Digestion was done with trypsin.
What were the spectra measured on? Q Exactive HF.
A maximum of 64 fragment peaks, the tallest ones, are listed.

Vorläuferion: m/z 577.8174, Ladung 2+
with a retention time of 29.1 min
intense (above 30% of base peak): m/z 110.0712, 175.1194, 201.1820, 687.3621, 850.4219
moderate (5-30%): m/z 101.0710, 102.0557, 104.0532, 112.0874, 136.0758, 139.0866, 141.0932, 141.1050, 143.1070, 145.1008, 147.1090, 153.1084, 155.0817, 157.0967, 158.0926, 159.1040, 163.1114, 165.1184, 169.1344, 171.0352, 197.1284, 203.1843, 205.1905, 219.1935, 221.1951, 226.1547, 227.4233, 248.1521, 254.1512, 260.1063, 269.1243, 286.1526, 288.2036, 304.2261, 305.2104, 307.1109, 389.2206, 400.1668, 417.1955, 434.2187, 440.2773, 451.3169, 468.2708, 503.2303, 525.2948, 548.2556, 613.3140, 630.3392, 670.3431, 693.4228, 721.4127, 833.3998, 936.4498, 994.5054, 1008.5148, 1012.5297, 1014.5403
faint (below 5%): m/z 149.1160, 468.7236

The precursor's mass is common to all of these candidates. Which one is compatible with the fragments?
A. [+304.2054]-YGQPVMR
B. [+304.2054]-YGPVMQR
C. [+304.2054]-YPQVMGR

[+304.2054]-YGPVMQR, choice B.

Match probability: 90%
Ions assigned: imm(Q) 101.0710, imm(M) 104.0532, imm(R-NH3) 112.0874, imm(Y) 136.0758, y1-NH3 158.0926, y1 175.1194, internal-GPV 254.1512, y2-NH3 286.1526, tag ion 305.2104, y3-NH3 417.1955, y3 434.2187, a1 440.2773, b1 468.2708, b2 525.2948, y5-NH3 613.3140, y5 630.3392, y6-NH3 670.3431, y6 687.3621, a4 693.4228, b4 721.4127